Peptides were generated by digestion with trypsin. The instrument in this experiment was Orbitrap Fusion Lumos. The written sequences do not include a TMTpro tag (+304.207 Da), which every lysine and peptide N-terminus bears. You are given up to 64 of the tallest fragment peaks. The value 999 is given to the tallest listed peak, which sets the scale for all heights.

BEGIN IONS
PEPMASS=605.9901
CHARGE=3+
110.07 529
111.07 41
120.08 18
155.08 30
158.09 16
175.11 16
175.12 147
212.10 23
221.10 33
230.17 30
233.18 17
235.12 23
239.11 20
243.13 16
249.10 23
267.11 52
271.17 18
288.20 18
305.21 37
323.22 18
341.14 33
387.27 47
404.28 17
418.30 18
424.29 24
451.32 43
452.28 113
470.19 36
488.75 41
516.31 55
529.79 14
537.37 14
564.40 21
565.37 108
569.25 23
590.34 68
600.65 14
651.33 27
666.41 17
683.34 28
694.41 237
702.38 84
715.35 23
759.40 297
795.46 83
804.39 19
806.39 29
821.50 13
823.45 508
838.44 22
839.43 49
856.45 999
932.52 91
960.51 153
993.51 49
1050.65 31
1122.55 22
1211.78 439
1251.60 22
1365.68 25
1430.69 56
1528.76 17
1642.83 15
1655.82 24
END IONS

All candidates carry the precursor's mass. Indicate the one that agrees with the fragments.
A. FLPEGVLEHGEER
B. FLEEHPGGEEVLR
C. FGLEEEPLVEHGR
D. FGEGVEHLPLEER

B, FLEEHPGGEEVLR.

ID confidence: near certain, 99%
Ion assignments:
- imm(H), 110.07
- imm(H) isotope, 111.07
- imm(F), 120.08
- internal PG, 155.08
- y1-NH3, 158.09
- y1, 175.12
- internal PGG, 212.10
- internal HP, 235.12
- internal EH-CO, 239.11
- internal LE, 243.13
- internal EH-H2O, 249.10
- internal EH, 267.11
- y2-NH3, 271.17
- y2, 288.20
- whole tag, 305.21
- internal PGGE, 341.14
- y3, 387.27
- a1, 424.29
- b1, 452.28
- internal PGGEE, 470.19
- y4, 516.31
- a2, 537.37
- b2, 565.37
- internal PGGEEV, 569.25
- a3, 666.41
- b3, 694.41
- y6, 702.38
- b10^2+, 715.35
- y7, 759.40
- a4, 795.46
- b4, 823.45
- y8-H2O, 838.44
- y8-NH3, 839.43
- y8, 856.45
- a5, 932.52
- b5, 960.51
- y9, 993.51
- y10, 1122.55
- y11, 1251.60
- b11, 1528.76